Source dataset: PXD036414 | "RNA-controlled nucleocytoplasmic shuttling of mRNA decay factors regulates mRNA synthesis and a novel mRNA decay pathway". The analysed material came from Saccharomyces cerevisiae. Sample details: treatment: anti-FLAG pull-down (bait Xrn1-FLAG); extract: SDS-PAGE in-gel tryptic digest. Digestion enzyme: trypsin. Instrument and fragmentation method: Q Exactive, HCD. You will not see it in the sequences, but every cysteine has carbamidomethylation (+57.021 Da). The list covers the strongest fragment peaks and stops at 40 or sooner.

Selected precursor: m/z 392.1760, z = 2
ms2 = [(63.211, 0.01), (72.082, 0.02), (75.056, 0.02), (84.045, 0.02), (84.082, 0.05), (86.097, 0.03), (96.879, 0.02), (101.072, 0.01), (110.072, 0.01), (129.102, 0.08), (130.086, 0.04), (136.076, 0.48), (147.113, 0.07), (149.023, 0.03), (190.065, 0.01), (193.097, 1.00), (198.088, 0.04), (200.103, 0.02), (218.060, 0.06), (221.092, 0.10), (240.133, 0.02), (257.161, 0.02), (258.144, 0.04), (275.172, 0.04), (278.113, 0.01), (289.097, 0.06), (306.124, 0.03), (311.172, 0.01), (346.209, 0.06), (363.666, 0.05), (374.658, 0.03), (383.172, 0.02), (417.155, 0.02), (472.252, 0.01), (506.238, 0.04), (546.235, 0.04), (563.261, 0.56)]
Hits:
* GYGCAQK: 99%
Calculated mass: 782.3381 Da
Error: -0.9 ppm
Matched intensity: 91%
Backbone bonds with an ion: 6 of 6
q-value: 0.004
Measured neutral mass: 782.337 Da
Peptide ends: one end was not made by the enzyme
Explained peaks: 84.045: imm. Q-NH3, 84.082: imm. K-NH3, 101.072: imm. Q, 129.102: y1-H2O, 130.086: y1-NH3, 136.076: imm. Y, 147.113: y1, 190.065: internal GC-CO, 193.097: a2, 200.103: internal AQ, 218.060: internal GC, 221.092: b2, 257.161: y2-H2O, 258.144: y2-NH3, 275.172: y2, 278.113: b3, 289.097: internal GCA, 346.209: y3, 363.666: y6^2, 383.172: precursor-H2O^2, 417.155: internal GCAQ, 506.238: y4, 546.235: y5-NH3, 563.261: y5